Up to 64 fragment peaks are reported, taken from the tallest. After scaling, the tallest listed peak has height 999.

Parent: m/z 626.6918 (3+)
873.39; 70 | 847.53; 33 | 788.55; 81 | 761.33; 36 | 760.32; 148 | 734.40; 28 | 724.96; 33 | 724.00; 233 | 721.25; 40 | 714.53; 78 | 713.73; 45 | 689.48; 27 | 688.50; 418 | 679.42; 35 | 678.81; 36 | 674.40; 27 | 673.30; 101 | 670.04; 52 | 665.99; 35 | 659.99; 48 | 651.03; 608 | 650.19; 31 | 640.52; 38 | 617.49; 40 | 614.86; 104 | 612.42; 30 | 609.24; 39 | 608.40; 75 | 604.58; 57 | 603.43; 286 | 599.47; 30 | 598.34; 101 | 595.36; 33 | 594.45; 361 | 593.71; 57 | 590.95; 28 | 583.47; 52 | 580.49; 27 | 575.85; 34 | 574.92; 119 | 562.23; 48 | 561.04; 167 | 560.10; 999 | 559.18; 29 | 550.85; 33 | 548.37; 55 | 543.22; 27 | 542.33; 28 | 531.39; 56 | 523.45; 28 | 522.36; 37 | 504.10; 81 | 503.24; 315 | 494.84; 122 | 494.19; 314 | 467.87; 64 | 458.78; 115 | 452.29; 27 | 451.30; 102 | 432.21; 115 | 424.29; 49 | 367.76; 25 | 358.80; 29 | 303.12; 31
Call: [TMTpro]-SVATALSALSLGAEQR (prob. 99%)
Calculated mass: 1877.0543 Da; Mass error: -0.4 ppm; Explained intensity: 64%
Fragment annotation: 303.12 -> y2; 432.21 -> y3; 503.24 -> y4; 673.30 -> y6; 760.32 -> y7; 873.39 -> y8; 734.40 -> b5; 847.53 -> b6; 603.43 -> b10 2+; 688.50 -> b12 2+; 724.00 -> b13 2+; 788.55 -> b14 2+; 494.19 -> b8-H2O 2+; 594.45 -> b10-H2O 2+; 651.03 -> b11-H2O 2+; 560.10 -> y5 or b9 2+; 504.10 -> y4 13C; 674.40 -> y6 13C; 761.33 -> y7 13C

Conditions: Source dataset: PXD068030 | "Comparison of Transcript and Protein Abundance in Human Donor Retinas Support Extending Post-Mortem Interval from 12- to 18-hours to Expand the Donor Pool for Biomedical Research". Derived from Homo sapiens. The sample: material: retina (macular punch inferior to fovea); mixed in multiplex: post-mortem interval 12 h and 18 h, 7 donors; fraction: high pH fraction 31% acetonitrile. The digest was prepared with trypsin. Fragmentation: CID; instrument: Orbitrap Eclipse. Expect fragment mass errors of up to 0.5 m/z.